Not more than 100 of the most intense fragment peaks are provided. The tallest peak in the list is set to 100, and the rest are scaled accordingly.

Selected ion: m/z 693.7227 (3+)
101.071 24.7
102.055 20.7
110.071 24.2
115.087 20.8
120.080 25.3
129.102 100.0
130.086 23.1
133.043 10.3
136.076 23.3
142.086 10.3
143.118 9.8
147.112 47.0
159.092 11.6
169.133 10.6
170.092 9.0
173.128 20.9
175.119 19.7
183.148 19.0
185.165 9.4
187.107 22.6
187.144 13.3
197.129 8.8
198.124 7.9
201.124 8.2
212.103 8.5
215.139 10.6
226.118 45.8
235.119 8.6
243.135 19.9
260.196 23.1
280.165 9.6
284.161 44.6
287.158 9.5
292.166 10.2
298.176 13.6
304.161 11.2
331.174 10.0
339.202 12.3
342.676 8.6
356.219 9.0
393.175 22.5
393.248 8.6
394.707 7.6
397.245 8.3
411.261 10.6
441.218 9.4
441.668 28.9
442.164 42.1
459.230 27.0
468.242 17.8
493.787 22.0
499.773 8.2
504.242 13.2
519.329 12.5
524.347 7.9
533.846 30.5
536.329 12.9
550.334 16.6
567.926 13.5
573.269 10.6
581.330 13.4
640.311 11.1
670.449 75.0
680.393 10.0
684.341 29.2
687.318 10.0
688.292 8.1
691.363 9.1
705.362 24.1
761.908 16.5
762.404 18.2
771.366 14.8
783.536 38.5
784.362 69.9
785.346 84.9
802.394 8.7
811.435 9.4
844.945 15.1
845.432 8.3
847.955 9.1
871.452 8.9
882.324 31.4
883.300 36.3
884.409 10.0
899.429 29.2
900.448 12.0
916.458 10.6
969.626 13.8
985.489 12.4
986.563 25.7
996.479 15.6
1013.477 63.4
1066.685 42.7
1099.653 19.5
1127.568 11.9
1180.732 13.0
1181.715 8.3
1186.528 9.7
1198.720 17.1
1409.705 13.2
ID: SSRQPQSQNPK(+58.01)LPLSILK [likely, 75%]; else another sequence or form [unlikely, 25%]
Labelled peaks:
147.112	y1
260.196	y2
187.144	y3++
670.449	y6
783.536	y7
969.626	y8
1066.685	y9
533.846	y9++
1180.732	y10
331.174	b3
459.230	b4
684.341	b6
342.676	b6++
771.366	b7
899.429	b8
1013.477	b9
1409.705	b12
705.362	b12++
129.102	y1-H2O
130.086	y1-NH3
441.218	b4-H2O
640.311	b11-NH3++
844.945	b15-H2O++
845.432	b15-NH3++
280.165	internal PLS-H2O
298.176	internal PLS
397.245	internal PK(+58.01)L
411.261	internal LPLS
524.347	internal PLSIL
101.071	imm. Q

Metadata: The sample was digested using trypsin. Instrument of acquisition: Orbitrap Exploris 480.